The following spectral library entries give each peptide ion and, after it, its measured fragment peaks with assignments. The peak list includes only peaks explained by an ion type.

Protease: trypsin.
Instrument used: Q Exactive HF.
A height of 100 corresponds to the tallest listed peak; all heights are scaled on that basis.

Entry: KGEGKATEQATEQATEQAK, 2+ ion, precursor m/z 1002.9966
129.102|100% [y1-H2O], 147.113|23% [y1], 186.123|28% [b2], 200.102|17% [internal QA], 218.150|39% [y2], 240.097|25% [internal EQ-H2O], 258.107|22% [internal EQ], 315.165|29% [b3], 328.197|42% [y3-H2O], 329.182|44% [y3-NH3],
346.208|33% [y3], 354.177|17% [b4-H2O], 359.154|18% [internal TEQ], 372.189|16% [b4], 430.191|20% [internal ATEQ], 457.240|16% [y4-H2O], 475.249|40% [y4], 500.285|73% [b5], 553.310|25% [b6-H2O], 571.319|20% [b6],
576.298|32% [y5], 647.332|35% [y6], 672.364|16% [b7], 758.370|21% [y7-NH3], 775.388|16% [y7], 801.405|23% [b8], 929.465|22% [b9], 1000.491|19% [b10], 1005.482|22% [y9], 1076.511|20% [y10],
1204.569|15% [y11], 1230.572|21% [b12], 1333.618|17% [y12], 1434.650|19% [y13], 1505.701|17% [y14]
Confidence: high

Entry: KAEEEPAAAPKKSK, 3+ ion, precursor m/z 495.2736
129.102|100% [y1-H2O], 130.087|10% [y1-NH3], 147.113|10% [y1], 234.145|8% [y2], 240.134|12% [internal PAA], 311.172|7% [b3-H2O], 354.250|11% [internal PKK], 362.239|11% [y3], 570.244|6% [b5-NH3], 587.268|28% [b5],
587.387|26% [y5], 658.423|7% [y6], 729.456|7% [y7], 755.360|10% [b7], 897.563|9% [y9]
Confidence: high